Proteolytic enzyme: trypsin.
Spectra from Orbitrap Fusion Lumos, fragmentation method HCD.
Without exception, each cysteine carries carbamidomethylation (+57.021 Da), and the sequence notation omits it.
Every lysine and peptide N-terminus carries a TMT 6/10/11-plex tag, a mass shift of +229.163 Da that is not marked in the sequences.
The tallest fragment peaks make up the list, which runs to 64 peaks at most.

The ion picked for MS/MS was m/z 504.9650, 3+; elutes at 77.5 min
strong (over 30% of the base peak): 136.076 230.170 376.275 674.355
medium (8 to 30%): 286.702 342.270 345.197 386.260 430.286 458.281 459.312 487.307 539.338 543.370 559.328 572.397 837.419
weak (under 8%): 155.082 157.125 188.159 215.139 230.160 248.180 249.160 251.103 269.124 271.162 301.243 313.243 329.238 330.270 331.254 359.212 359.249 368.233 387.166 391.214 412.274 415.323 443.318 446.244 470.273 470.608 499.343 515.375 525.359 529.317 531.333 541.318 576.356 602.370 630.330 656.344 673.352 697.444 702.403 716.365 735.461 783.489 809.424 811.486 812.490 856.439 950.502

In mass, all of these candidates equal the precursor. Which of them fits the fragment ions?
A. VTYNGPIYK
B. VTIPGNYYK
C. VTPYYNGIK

VTIPGNYYK, listed as B.

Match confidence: 0.99
Peaks accounted for:
136.076  imm. Y
230.170  whole tag
269.124  internal PGN
301.243  a1
329.238  b1
359.249  y1-NH3
376.275  y1
412.274  b2-H2O
430.286  b2
515.375  a3
525.359  b3-H2O
539.338  y2
543.370  b3
697.444  b5
702.403  y3
783.489  a6
811.486  b6
856.439  y5-NH3